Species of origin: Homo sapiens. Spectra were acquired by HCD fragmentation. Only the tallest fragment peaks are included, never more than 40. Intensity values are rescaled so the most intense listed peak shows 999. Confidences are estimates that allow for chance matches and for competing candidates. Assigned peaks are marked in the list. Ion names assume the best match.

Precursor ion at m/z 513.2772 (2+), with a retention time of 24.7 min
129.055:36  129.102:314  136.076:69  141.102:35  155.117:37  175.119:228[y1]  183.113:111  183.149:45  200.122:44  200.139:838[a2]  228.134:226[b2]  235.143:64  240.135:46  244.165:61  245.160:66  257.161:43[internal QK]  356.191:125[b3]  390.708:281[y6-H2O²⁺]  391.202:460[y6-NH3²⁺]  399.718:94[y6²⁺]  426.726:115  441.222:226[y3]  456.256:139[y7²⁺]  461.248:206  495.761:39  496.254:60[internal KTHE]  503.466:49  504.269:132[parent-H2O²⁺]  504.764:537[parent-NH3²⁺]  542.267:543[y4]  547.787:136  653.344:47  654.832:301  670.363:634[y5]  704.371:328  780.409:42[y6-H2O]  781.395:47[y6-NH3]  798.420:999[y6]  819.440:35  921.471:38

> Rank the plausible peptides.
NIQKTHER [99%]

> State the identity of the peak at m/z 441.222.
m/z 441.222 is identified as y3, representing the last 3 residues (HER), charge 1+.

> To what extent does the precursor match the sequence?
The m/z should be 513.2780 in theory, so the error is -1.5 ppm.